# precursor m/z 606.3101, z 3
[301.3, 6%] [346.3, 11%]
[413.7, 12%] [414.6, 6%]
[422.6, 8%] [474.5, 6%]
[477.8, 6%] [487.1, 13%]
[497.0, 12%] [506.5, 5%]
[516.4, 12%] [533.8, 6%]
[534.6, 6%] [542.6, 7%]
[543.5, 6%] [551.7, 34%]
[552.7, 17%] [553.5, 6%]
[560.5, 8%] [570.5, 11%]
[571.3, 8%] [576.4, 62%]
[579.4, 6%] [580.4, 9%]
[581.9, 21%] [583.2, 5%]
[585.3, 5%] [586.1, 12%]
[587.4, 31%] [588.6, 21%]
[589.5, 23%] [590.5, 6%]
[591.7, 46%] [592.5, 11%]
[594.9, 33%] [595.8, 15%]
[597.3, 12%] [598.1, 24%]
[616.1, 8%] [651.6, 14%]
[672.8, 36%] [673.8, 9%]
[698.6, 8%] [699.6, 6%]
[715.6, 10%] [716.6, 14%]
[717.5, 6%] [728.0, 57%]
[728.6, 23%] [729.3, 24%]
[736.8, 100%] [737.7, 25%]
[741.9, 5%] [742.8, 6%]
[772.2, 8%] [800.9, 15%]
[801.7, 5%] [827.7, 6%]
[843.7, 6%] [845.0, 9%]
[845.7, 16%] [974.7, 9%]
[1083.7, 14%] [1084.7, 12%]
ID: [Carbamidomethyl]-C[Carbamidomethyl]KQLEEEQQALQKK (fair); else C[Carbamidomethyl]K[Carbamidomethyl]QLEEEQQALQKK (speculative)
Too few site-determining ions to place the modification firmly.
From protein: Tropomyosin beta chain (TPM2, P07951)
Residues: 36-49
Annotation for the first candidate:
[301.3, 6%] [unassigned] [346.3, 11%] [b2]
[413.7, 12%] [unassigned] [414.6, 6%] [unassigned]
[422.6, 8%] [y7^2+] [474.5, 6%] [b3]
[477.8, 6%] [unassigned] [487.1, 13%] [y8^2+]
[497.0, 12%] [unassigned] [506.5, 5%] [unassigned]
[516.4, 12%] [y4] [533.8, 6%] [unassigned]
[534.6, 6%] [unassigned] [542.6, 7%] [unassigned]
[543.5, 6%] [unassigned] [551.7, 34%] [y9^2+]
[552.7, 17%] [unassigned] [553.5, 6%] [unassigned]
[560.5, 8%] [unassigned] [570.5, 11%] [b4-NH3 or y5-NH3]
[571.3, 8%] [unassigned] [576.4, 62%] [unassigned]
[579.4, 6%] [unassigned] [580.4, 9%] [unassigned]
[581.9, 21%] [unassigned] [583.2, 5%] [unassigned]
[585.3, 5%] [unassigned] [586.1, 12%] [unassigned]
[587.4, 31%] [y5 or b4] [588.6, 21%] [unassigned]
[589.5, 23%] [unassigned] [590.5, 6%] [unassigned]
[591.7, 46%] [unassigned] [592.5, 11%] [unassigned]
[594.9, 33%] [unassigned] [595.8, 15%] [unassigned]
[597.3, 12%] [unassigned] [598.1, 24%] [unassigned]
[616.1, 8%] [unassigned] [651.6, 14%] [b10^2+]
[672.8, 36%] [y11^2+] [673.8, 9%] [unassigned]
[698.6, 8%] [unassigned] [699.6, 6%] [unassigned]
[715.6, 10%] [y6] [716.6, 14%] [b5]
[717.5, 6%] [b5 M+1] [728.0, 57%] [unassigned]
[728.6, 23%] [unassigned] [729.3, 24%] [unassigned]
[736.8, 100%] [y12^2+] [737.7, 25%] [unassigned]
[741.9, 5%] [unassigned] [742.8, 6%] [unassigned]
[772.2, 8%] [b12^2+] [800.9, 15%] [y13^2+]
[801.7, 5%] [unassigned] [827.7, 6%] [unassigned]
[843.7, 6%] [y7] [845.0, 9%] [unassigned]
[845.7, 16%] [b6] [974.7, 9%] [b7]
[1083.7, 14%] [unassigned] [1084.7, 12%] [unassigned]

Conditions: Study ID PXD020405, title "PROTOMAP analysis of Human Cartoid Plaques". Material from Homo sapiens was analysed. The sample: material: carotid atherosclerotic plaque tissue; clinical group: carotid atherosclerosis; method: SDS-PAGE in-gel tryptic digest, label-free LC-MS/MS; fraction: gel band 14. Proteolysis was carried out with trypsin. The experiment used CID for fragmentation. MS2 resolution: low (0.5 m/z tolerance).